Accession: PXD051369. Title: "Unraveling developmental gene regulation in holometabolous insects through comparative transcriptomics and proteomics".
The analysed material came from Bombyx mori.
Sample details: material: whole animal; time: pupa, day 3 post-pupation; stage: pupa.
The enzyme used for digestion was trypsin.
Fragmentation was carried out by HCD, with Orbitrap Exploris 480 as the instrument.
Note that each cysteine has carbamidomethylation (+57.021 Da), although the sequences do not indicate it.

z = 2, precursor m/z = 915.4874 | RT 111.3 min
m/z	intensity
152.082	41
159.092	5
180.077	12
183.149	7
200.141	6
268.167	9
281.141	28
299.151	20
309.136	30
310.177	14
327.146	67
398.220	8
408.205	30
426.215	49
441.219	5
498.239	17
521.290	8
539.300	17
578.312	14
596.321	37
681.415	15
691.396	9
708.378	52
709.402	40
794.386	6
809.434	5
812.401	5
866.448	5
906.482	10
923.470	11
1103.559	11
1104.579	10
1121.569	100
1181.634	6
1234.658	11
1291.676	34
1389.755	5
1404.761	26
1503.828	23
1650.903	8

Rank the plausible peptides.
(+42.01)-HFVLGLPTGGTPLGMYK
Estimated probability: 90%

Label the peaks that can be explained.
152.082 [a1+]; 180.077 [b1+]; 268.167 [internal GLP]; 299.151 [a2+]; 309.136 [b2-H2O+]; 310.177 [y2+]; 327.146 [b2+]; 398.220 [a3+]; 408.205 [b3-H2O+]; 426.215 [b3+]; 441.219 [y3+]; 498.239 [y4+]; 521.290 [b4-H2O+]; 539.300 [b4+]; 578.312 [b5-H2O+]; 596.321 [b5+]; 681.415 [a6+]; 691.396 [b6-H2O+]; 708.378 [y6+]; 709.402 [b6+]; 809.434 [y7+]; 866.448 [y8+]; 906.482 [prec-H2O++]; 923.470 [y9+]; 1103.559 [y11-H2O+]; 1104.579 [b11-H2O+]; 1121.569 [y11+]; 1234.658 [y12+]; 1291.676 [y13+]; 1389.755 [b14+]; 1404.761 [y14+]; 1503.828 [y15+]; 1650.903 [y16+]

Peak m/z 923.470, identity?
At m/z 923.470: y9+, corresponding to the last 9 residues (GGTPLGMYK), charge 1+.

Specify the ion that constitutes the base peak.
That's y11+ at m/z 1121.569, in other words the last 11 residues (PTGGTPLGMYK), charge 1+.

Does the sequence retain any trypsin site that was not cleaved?
There are none.